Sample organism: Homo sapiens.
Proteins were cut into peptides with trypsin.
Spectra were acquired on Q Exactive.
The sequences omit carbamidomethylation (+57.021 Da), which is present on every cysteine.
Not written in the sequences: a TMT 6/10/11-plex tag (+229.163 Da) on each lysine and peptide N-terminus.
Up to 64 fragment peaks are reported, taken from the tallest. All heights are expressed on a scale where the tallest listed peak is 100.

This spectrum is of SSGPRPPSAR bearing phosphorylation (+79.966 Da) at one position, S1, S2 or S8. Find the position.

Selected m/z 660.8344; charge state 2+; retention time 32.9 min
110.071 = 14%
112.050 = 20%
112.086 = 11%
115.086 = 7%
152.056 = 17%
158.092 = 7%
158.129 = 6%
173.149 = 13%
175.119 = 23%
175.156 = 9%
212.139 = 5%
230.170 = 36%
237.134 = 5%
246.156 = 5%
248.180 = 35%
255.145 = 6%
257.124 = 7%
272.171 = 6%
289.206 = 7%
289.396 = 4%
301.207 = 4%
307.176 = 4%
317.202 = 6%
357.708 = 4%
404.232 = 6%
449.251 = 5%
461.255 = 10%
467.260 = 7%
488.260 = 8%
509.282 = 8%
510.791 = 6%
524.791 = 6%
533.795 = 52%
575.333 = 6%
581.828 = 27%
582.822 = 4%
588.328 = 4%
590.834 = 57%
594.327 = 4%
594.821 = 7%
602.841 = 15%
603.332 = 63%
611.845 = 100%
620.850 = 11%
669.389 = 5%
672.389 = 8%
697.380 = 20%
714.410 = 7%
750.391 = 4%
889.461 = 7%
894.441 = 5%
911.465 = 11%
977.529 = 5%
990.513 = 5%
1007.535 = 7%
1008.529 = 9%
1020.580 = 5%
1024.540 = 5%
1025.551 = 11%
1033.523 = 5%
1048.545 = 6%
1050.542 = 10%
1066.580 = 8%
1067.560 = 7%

ion(s): b(2)+ at 404.232, b(3)+ at 461.255 and b(5)+ at 714.410 | fits: S8 | does not fit: S2. There is a fit between b(1)+ at 317.202, b(3)+ at 461.255 and b(5)+ at 714.410 and S8, and none between b(1)+ at 317.202, b(3)+ at 461.255 and b(5)+ at 714.410 and S1. Answer: S8 (SSGPRPPS(+79.97)AR).

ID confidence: secure, 99%
Annotated peaks:
175.119	y(1)+
246.156	y(2)+
317.202	b(1)+
404.232	b(2)+
461.255	b(3)+
714.410	b(5)+
357.708	b(5)++
158.092	y(1)-NH3+
509.282	y(5)-H3PO4+
255.145	y(5)-H3PO4++
697.380	b(5)-NH3+
977.529	b(8)-H3PO4+
524.791	b(9)-H3PO4++
289.206	a(1)+
611.845	precursor-H3PO4++
112.086	R-NH3 immonium
230.170	whole tag